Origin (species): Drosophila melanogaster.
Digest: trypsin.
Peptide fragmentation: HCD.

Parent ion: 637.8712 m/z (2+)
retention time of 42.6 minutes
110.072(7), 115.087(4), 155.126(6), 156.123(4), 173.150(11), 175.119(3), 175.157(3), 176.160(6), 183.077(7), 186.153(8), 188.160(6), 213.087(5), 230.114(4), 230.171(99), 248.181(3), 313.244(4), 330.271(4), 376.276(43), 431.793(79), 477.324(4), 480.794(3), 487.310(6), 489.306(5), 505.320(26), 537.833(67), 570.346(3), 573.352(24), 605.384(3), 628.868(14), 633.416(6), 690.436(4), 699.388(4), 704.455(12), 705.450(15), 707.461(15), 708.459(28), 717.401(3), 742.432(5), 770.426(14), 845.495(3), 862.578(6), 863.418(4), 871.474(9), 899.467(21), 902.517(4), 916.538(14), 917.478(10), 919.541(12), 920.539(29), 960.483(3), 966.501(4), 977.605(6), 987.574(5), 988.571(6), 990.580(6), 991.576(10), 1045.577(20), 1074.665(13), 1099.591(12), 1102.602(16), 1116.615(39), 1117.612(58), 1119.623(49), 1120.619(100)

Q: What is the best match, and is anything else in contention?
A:
1. (ac)-SAPDK(tmt)EK(tmt) - 99%

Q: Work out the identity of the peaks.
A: 230.17 (tag ion), 537.83 (y5^2), 376.28 (y1), 505.32 (y2), 573.35 (y6^2), 899.47 (b6), 628.87 (precursor-18^2), 770.43 (b5), 1074.67 (y5), 871.47 (a6), 183.08 (b2-18), 487.31 (y2-18), 977.61 (y4), 862.58 (y3), 742.43 (a5), 489.31 (y4^2), 699.39 (int. PDK(tmt)E), 480.79 (y4-17^2), 570.35 (int. PDK(tmt))

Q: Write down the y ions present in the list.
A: y1, y2, y3, y4, y5 and y6.

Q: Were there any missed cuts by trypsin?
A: 1: after K5.